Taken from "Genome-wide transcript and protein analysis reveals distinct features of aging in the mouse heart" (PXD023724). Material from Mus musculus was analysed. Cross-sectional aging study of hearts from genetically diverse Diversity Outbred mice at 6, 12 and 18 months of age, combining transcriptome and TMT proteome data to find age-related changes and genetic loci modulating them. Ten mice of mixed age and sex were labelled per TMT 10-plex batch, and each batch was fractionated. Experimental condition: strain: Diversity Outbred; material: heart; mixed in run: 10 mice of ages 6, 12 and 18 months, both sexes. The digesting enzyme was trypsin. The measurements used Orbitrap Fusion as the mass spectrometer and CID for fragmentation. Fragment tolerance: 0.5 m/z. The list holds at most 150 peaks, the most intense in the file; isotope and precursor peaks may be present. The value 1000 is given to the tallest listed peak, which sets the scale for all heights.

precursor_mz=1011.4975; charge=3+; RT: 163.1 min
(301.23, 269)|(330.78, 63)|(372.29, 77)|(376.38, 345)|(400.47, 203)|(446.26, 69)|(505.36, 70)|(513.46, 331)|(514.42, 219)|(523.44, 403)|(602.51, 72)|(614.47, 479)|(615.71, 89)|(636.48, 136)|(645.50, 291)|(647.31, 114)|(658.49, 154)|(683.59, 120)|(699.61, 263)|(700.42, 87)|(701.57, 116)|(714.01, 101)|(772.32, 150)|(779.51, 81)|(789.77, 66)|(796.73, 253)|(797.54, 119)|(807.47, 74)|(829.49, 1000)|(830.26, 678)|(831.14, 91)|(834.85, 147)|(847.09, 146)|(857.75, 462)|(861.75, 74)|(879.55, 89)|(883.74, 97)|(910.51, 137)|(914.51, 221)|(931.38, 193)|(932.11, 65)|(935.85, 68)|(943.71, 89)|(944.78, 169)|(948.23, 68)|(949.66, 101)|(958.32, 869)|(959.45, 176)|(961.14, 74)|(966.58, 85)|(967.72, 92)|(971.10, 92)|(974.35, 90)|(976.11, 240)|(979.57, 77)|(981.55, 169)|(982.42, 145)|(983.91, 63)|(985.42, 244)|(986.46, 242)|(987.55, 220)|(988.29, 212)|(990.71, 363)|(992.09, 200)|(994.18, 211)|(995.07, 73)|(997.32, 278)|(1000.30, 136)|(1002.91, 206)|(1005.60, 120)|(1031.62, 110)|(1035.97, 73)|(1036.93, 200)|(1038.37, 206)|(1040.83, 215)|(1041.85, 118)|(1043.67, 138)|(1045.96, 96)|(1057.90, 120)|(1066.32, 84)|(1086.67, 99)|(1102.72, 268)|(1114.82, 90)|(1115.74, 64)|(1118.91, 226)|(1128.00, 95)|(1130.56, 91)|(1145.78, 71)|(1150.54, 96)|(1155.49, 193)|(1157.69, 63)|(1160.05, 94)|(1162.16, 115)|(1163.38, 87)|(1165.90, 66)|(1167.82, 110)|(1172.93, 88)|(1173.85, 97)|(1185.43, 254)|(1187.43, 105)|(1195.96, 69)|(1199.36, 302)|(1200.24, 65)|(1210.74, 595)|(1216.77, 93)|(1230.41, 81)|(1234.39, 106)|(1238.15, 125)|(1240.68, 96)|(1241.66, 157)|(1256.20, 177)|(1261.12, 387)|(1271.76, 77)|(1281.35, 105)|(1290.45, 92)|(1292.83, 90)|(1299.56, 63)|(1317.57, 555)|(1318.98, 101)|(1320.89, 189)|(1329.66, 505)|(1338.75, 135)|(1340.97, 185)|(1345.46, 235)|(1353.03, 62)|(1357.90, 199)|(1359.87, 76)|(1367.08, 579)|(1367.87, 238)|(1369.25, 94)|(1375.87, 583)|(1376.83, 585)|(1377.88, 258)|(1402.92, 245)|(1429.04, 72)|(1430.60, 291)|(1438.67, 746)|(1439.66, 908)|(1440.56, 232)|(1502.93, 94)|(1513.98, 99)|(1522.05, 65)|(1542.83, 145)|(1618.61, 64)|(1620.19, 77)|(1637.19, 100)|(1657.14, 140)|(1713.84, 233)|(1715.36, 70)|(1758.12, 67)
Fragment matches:
* 376.38 = y1
* 523.44 = y2
* 636.48 = y3
* 943.71 = y5
* 1375.87 = y9
* 1713.84 = y13
* 857.75 = y13(2+)
* 1038.37 = y16(2+)
* 1102.72 = y17(2+)
* 1317.57 = y21(2+)
* 1367.08 = y22(2+)
* 301.23 = b1
* 513.46 = b3
* 614.47 = b4
* 701.57 = b5
* 1376.83 = b11
* 1199.36 = b20(2+)
* 505.36 = y2-H2O
* 779.51 = y4-NH3
* 1157.69 = y18-H2O(2+)
* 1359.87 = b11-NH3
* 372.29 = a2
* 1031.62 = a8
* 829.49 = b14(2+) or b6
* 1005.60 = p-H2O(3+)
* 1377.88 = b11 iso1
Leading candidate: [TMT6plex]-AVLTSQETLFGGSDC[Carbamidomethyl]TGNFC[Carbamidomethyl]LFK[TMT6plex] with a sodium ion in place of a proton (+21.982 Da); the site is not settled
Certainty: 0.90
From protein: Serotransferrin (Tf, Q921I1) | Protein positions: 619-641 | Species: Mus musculus | Observed mass: 3031.471 Da